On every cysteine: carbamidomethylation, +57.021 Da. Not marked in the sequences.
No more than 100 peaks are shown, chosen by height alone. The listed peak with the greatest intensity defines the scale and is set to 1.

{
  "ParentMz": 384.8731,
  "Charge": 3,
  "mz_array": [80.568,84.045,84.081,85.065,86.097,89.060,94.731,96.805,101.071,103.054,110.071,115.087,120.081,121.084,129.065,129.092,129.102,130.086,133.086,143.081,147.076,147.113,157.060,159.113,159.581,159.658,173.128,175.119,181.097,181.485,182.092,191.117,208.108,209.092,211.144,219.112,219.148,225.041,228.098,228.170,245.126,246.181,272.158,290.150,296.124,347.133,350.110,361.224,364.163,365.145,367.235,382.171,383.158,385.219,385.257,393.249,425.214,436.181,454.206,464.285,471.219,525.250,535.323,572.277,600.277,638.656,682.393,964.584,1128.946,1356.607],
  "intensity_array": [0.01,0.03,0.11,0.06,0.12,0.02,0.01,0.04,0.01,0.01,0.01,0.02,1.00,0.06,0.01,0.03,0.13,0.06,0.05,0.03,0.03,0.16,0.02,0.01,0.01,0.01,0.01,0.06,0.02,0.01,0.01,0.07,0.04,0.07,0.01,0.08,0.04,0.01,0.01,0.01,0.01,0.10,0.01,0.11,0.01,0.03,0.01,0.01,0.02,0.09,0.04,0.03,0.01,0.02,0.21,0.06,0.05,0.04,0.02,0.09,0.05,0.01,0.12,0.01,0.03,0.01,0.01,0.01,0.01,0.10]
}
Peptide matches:
- QPSSAFAAFVK	0.99
Chemical formula: C54H81N13O15; Monoisotopic mass: 1151.5975 Da; Error: -0.0 ppm; Share of listed intensity explained: 65%; Bond coverage: 6 of 10; Source protein: Complement C3 (C3, P01024); Species: Homo sapiens
Assignments: immonium F (120.081) | y1 (147.113) | y1-H2O (129.102) | y5 (535.323) | immonium K-NH3 (84.081) | int(AFA) (290.150) | y2 (246.181) | y4 (464.285) | int(AF) (219.112) | int(AF-CO) (191.117) | b2-NH3 (209.092) | y1-NH3 (130.086) | y3 (393.249) | immonium F M+1 (121.084) | b5 (471.219) | b2-H2O (208.108) | b4-H2O (382.171) | b6-H2O (600.277) | int(AA) (143.081) | immonium Q-NH3 (84.045) | int(AA-CO) (115.087) | a1 (101.071) | b4-NH3 (383.158) | y6 (682.393) | y2-H2O (228.170) | b3-NH3 (296.124)

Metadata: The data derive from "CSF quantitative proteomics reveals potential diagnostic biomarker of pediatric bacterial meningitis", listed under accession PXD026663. Sample from Homo sapiens. Label-free proteomics of cerebrospinal fluid from children with bacterial meningitis, viral meningitis and non-infected hospital controls. The aim is to find proteins that distinguish bacterial meningitis from the other groups as diagnostic biomarkers. Sample conditions: material: cerebrospinal fluid. Digestion protease: trypsin. Spectrometer: Q Exactive. Fragment peaks have been charge-reduced to 1+ wherever their charge could be determined.